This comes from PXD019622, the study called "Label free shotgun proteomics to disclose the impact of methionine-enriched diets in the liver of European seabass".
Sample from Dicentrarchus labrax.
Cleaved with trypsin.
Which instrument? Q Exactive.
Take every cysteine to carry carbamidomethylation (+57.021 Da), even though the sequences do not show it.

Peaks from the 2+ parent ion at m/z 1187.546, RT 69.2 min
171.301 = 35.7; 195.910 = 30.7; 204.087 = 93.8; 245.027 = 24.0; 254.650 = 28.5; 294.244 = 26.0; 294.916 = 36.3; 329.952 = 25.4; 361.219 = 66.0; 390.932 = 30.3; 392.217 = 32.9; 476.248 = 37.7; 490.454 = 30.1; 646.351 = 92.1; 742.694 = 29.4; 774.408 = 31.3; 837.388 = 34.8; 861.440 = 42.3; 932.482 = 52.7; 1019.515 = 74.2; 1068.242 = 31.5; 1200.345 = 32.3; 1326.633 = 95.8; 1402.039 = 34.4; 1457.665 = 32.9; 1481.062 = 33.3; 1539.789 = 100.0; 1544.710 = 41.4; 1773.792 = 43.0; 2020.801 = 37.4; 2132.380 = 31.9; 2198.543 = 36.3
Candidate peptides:
  ILQSCGGNSMGSYSASQGIDSVR: fairly high, 90%
Modified residues: only the fixed ones | Share of listed intensity explained: 40% | Bonds covered: 10 of 22 | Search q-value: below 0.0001 | Precursor neutral mass: 2373.077 Da
What each peak is:
361.219 y_3+
476.248 y_4+
646.351 y_6+
774.408 y_7+
861.440 y_8+
932.482 y_9+
1019.515 y_10+
1326.633 y_13+
1457.665 y_14+
1544.710 y_15+